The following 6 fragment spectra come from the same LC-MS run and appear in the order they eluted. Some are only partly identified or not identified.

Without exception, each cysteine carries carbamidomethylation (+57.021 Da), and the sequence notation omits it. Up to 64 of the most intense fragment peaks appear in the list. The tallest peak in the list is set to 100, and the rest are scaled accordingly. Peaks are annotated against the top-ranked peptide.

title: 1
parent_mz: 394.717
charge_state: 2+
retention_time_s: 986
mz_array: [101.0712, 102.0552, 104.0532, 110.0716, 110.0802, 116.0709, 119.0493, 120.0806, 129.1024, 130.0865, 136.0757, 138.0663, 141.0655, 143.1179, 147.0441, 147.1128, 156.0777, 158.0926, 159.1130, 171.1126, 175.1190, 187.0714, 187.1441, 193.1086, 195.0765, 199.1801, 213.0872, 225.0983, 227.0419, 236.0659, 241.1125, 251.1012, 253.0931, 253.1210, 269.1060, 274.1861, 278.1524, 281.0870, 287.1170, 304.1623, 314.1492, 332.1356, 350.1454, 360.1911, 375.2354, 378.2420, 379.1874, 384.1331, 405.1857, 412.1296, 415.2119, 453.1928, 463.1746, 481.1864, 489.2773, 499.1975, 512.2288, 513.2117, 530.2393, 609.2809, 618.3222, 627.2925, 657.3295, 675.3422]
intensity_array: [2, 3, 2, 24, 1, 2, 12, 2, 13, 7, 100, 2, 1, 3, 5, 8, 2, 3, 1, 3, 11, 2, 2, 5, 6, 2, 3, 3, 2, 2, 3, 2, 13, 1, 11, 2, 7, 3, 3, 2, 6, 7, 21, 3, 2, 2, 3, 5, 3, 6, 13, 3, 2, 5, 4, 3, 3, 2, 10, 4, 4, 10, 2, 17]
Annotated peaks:
175.1190 y1
489.2773 y4
618.3222 y5
675.3422 y6
171.1126 b2
158.0926 y1-NH3
657.3295 y6-H2O
143.1179 a2
102.0552 imm(E)
Call: LGEEKGR
Assignment confidence: 0.60

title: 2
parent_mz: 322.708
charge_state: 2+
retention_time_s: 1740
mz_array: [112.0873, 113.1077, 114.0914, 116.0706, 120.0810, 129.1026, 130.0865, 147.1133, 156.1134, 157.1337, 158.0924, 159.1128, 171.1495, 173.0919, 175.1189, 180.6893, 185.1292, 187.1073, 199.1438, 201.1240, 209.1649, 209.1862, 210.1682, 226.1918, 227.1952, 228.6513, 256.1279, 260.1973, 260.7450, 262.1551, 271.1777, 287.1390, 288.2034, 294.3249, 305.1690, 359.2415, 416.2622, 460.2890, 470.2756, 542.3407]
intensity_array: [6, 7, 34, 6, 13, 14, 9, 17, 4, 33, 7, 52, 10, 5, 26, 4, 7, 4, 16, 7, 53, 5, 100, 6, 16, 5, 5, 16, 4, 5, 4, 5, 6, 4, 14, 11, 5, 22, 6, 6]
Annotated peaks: nothing assigned
Call: unidentified

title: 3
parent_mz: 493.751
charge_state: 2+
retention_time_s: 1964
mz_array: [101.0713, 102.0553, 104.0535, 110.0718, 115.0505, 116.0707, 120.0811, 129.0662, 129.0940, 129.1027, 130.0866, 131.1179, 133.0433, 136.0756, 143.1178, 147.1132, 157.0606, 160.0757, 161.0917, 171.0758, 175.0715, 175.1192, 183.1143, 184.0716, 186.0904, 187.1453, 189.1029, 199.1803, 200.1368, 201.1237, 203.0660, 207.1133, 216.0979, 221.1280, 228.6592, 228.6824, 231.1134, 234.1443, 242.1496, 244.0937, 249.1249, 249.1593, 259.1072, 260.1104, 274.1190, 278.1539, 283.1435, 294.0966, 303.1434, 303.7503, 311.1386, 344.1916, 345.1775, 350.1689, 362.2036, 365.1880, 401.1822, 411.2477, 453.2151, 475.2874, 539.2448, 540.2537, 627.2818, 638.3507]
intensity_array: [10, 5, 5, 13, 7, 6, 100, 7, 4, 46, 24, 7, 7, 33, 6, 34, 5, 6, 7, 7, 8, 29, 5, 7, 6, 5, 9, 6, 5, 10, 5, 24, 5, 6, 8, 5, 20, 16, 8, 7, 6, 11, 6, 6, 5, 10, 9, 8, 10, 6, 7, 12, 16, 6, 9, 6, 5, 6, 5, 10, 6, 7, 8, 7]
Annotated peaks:
147.1132 y1
234.1443 y2
362.2036 y3
475.2874 y4
638.3507 y5
115.0505 b2
129.1027 y1-H2O
130.0866 y1-NH3
344.1916 y3-H2O
345.1775 y3-NH3
184.0716 b3-H2O
101.0713 imm(Q)
120.0811 imm(F)
136.0756 imm(Y)
Call: GGSFYIQSK
Assignment confidence: 0.95
Modifications: none

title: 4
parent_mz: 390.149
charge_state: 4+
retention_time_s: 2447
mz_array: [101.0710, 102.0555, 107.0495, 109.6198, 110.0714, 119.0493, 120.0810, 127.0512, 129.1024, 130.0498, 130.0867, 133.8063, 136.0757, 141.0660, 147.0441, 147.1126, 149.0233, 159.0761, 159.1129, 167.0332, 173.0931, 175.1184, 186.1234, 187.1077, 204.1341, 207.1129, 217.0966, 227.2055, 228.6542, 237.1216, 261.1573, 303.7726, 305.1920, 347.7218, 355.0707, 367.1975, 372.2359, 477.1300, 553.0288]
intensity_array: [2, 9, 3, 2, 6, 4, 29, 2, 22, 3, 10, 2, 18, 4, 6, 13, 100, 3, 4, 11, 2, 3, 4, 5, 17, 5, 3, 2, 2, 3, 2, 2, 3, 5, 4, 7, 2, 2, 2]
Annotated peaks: nothing assigned
Call: no confident match

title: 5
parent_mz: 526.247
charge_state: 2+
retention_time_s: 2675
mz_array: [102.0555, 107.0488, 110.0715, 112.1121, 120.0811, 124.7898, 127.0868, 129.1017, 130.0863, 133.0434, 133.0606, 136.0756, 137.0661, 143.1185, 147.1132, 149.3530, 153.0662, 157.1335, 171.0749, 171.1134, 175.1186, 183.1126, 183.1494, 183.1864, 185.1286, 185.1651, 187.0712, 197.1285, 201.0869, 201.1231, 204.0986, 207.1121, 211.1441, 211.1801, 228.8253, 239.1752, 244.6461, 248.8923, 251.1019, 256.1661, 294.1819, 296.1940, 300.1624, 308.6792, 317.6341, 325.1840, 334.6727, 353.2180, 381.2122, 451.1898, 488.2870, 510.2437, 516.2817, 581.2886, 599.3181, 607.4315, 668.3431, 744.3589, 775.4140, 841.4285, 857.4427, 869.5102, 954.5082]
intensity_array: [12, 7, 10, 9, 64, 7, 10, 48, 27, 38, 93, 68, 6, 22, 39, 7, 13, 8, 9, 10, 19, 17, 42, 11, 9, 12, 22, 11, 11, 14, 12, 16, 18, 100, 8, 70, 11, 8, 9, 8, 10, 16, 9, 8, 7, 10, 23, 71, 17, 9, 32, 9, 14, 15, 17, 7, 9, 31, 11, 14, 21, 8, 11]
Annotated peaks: nothing assigned
Call: not identified

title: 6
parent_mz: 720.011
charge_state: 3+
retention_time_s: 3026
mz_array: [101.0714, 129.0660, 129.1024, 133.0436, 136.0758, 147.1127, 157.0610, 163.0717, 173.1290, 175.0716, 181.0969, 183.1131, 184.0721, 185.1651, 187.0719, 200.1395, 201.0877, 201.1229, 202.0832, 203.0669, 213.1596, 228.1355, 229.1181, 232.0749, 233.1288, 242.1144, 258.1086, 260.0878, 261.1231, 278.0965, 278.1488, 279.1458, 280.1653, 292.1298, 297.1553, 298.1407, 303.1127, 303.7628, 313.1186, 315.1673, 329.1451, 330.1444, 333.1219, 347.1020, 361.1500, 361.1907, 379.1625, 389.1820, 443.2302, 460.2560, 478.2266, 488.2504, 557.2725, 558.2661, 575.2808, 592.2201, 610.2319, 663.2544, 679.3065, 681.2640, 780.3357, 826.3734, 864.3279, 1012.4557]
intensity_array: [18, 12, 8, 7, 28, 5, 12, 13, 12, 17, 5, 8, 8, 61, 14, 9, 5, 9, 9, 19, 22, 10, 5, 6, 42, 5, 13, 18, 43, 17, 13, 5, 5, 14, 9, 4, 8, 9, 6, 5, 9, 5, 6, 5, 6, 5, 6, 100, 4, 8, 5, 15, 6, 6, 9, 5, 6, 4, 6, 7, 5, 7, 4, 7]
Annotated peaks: nothing assigned
Call: unidentified

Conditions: Material from Drosophila melanogaster was analysed. The study asks how Drosophila Neuroligin 2 (DNlg2) controls F-actin assembly at the neuromuscular junction. Mass spectrometry was used to find DNlg2-interacting proteins. One experiment used GFP-Trap pull-down of EGFP-tagged DNlg2 against a GFP-only control. The other used GST pull-downs of the extracellular and intracellular DNlg2 fragments incubated with adult fly head lysate. Sample details: extract: affinity pull-down. Protease for the digest: trypsin. Fragmentation: HCD; instrument: Q Exactive.